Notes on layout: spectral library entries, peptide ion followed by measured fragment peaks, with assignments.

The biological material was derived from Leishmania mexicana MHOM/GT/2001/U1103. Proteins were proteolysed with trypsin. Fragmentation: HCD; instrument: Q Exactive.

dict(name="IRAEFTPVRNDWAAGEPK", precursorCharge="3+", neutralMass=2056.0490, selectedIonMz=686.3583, mz=[187.072,205.969,209.127,211.143,226.155,233.721,244.165,253.166,256.438,270.192,297.169,307.176,309.913,324.203,355.199,470.272,501.267,582.300,601.733,617.341,650.341,684.198,690.396,718.386,778.901,829.940,842.923,843.428,886.514,893.457,893.957,894.946,907.453,907.958,914.508,1096.511,1282.651,1517.741], I=[2,2,4,2,30,2,100,25,2,10,2,2,2,4,10,9,4,3,3,5,18,3,3,14,5,4,4,9,4,16,29,4,4,26,4,3,10,4], annotation=["internal-GE","","","","y2-H2O","","y2","b2-NH3","","b2","","","","b3-NH3","y3-H2O","b4","y5","internal-PVRND","","b5","b11++","","a6","b6","b13++","","b15++","","a8","","","","b16++","","b8","","b11-NH3",""])
Estimated probability: 0.99

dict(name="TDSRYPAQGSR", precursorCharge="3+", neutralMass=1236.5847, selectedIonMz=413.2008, mz=[189.087,209.104,217.082,227.114,244.140,245.124,262.152,286.151,298.145,302.146,319.172,359.166,379.209,407.203,429.219,430.204,442.203,447.231,460.215,483.233,494.233,502.750,511.262,518.267,522.229,547.297,560.264,568.775,575.295,595.281,598.295,605.265,615.320,623.277,690.318,703.351,761.369,763.372,778.384,791.367], I=[21,11,16,48,28,14,10,11,14,16,71,16,23,23,16,52,14,82,51,11,16,12,100,44,10,23,10,33,19,28,15,17,79,44,12,10,9,16,37,13], annotation=["a2","","b2","","y2-H2O","y2-NH3","y2","","","y3-NH3","y3","internal-DSR","","precursor-H2O+++","y4-H2O","y4-NH3","b4-H2O","y4","b4","","","y9-NH3++","y9++","y5","internal-DSRY","","y10-NH3++","y10++","","a5","y6-NH3","b5-H2O","y6","b5","","","","a7","y7","b7"])
Estimated probability: 0.99

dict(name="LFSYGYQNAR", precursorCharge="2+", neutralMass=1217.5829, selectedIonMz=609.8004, mz=[193.097,197.128,207.113,217.134,221.092,223.108,233.165,235.107,243.109,246.155,251.102,261.160,292.129,308.123,326.146,330.181,343.172,348.192,349.150,360.199,443.192,471.238,488.259,651.320,691.316,708.342,733.345,745.404,746.404,832.417,854.382,871.404,940.427,941.418,958.437,968.408,979.486,1022.458,1087.491,1105.505], I=[4,3,4,3,4,22,61,5,3,5,5,16,4,7,2,9,6,4,3,7,4,5,12,15,4,71,3,9,11,4,2,33,6,6,100,5,3,3,2,13], annotation=["internal-YG-CO","","internal-FS-CO","","internal-YG","internal-SY-CO","a2","internal-FS","internal-QN","y2","internal-SY","b2","internal-YQ","internal-SYG","","b3-H2O","y3-NH3","b3","internal-GYQ","y3","","","y4","y5","y6-NH3","y6","","","","","y7-NH3","y7","y8-H2O","y8-NH3","y8","","","","y9-H2O","y9"])
Estimated probability: 0.99